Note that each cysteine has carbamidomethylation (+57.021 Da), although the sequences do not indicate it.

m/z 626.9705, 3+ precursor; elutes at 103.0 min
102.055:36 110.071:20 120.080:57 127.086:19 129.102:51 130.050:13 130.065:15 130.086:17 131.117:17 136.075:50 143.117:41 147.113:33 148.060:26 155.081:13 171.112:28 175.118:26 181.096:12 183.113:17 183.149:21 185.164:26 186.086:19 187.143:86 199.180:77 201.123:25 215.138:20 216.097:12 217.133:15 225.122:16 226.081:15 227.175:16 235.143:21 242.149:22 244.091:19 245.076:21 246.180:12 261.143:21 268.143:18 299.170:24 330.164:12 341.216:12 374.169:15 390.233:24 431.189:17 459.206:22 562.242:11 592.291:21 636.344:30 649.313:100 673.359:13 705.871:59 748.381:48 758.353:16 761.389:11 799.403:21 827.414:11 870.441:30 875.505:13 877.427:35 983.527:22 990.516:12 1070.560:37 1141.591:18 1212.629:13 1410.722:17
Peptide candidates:
#1 TLDEIEGPFEVGSDGSVK - confident, 99%
Chemical formula: C81H127N19O32 | Precursor mass error: +0.1 ppm | Share of listed intensity explained: 38% | Bonds covered: 11 of 17 | Observed mass: 1877.890 Da | Order not fixed by the main ion series: T1-L2, I5-G7, P8-F9, S13-D14, G15-S16
Fragment annotation: 649.313 (y7); 187.143 (a2); 120.080 (imm(F)); 129.102 (y1-H2O); 748.381 (y8); 102.055 (imm(E)); 877.427 (y9); 147.113 (y1); 390.233 (y4); 459.206 (b4); 592.291 (y6); 215.138 (b2); 431.189 (EGPF internal); 130.086 (y1-NH3); 758.353 (b7); 374.169 (PFE internal); 330.164 (b3); 246.180 (y2)

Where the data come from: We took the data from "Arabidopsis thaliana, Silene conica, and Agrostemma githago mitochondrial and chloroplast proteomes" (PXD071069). Conditions of this sample: organism: Arabidopsis thaliana; strain: Col-0; material: purified chloroplasts from rosette leaves; time: about 9 weeks after sowing; medium: potting mix, short day (10 h light); extract: PreOmics iST lysis, S-trap tryptic digest. Enzyme: trypsin. MS2 spectra: HCD, acquired on Q Exactive HF.